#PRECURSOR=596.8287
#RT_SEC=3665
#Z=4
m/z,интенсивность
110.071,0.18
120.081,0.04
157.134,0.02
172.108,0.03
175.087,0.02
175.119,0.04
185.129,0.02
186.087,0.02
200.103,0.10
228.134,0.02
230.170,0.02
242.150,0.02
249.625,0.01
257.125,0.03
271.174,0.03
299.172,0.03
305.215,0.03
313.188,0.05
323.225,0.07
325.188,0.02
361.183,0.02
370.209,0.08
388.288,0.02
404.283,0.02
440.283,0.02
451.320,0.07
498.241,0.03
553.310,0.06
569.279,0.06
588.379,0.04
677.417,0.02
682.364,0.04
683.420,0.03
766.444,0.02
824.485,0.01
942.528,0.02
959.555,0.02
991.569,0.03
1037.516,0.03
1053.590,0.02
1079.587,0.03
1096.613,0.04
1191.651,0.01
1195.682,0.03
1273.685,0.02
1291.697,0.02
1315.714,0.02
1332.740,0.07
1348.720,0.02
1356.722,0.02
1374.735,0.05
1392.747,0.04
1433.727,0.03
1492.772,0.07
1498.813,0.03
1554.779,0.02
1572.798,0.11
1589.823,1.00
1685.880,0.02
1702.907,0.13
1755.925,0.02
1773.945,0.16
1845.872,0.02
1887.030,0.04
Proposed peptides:
1) [+304.2071]-TITGFQTHTTPVLLAHGER at M+1 [good]
PTMs: a TMTpro tag on the N-terminus | Monoisotopic mass: 2382.2980 Da | Cleavages seen: 10 of 18
Assignments: 110.071 = imm. H, 569.279 = y5, 1374.735 = b10-H2O, 1392.747 = b10, 682.364 = y6, 120.081 = imm. F, 175.119 = y1, 498.241 = y4, 991.569 = y9, 305.215 = tag ion, 1291.697 = b9, 677.417 = b4, 361.183 = y3, 1053.590 = b7, 1273.685 = b9-H2O, 249.625 = y4^2, 824.485 = b5

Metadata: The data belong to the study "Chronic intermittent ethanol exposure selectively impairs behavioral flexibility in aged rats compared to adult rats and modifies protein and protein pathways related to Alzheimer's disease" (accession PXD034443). The sample was obtained from Rattus norvegicus. Recorded for this sample: material: hippocampus; time: young adult (8 weeks old at start); tmt mix: ethanol gavage and water gavage rats; fraction: 9. Proteolytic enzyme: trypsin. The instrument in this experiment was Q Exactive HF.